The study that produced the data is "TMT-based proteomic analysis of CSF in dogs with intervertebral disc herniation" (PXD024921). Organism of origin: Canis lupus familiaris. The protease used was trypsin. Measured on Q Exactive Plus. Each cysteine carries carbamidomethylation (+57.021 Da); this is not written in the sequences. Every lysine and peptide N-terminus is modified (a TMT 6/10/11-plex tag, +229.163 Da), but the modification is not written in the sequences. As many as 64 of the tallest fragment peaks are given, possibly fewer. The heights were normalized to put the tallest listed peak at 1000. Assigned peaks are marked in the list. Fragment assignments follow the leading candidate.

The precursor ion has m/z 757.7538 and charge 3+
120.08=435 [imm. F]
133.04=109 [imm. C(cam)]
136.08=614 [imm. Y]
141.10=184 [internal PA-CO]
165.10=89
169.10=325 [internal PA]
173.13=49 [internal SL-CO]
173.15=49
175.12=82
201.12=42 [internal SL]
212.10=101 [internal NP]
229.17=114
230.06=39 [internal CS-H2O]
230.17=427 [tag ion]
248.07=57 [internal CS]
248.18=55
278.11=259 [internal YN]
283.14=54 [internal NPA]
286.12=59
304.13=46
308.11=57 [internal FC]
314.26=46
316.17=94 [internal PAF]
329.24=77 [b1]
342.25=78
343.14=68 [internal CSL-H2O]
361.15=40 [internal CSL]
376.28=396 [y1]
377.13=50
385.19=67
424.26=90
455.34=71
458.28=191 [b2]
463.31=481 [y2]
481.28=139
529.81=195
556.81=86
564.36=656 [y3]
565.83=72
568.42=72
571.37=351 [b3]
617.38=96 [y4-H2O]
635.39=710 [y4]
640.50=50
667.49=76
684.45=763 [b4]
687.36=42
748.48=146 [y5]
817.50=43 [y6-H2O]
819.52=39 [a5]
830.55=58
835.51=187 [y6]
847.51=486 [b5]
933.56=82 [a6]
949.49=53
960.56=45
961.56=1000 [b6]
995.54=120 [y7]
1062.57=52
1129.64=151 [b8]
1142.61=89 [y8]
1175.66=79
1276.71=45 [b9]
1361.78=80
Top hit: VELLYNPAFCSLATSK
Posterior probability: 99%
Runners-up: none found
Mods: only the fixed ones; Calculated mass: 2270.2386 Da; Precursor error: +0.4 ppm; Share of listed intensity explained: 82%; Cleavages seen: 14 of 15; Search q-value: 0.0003; From protein: Complement C3 (C3, A0A8C0NYP3); Protein positions: 914-929; Organism: Canis lupus; Order not fixed by the main ion series: P7-A8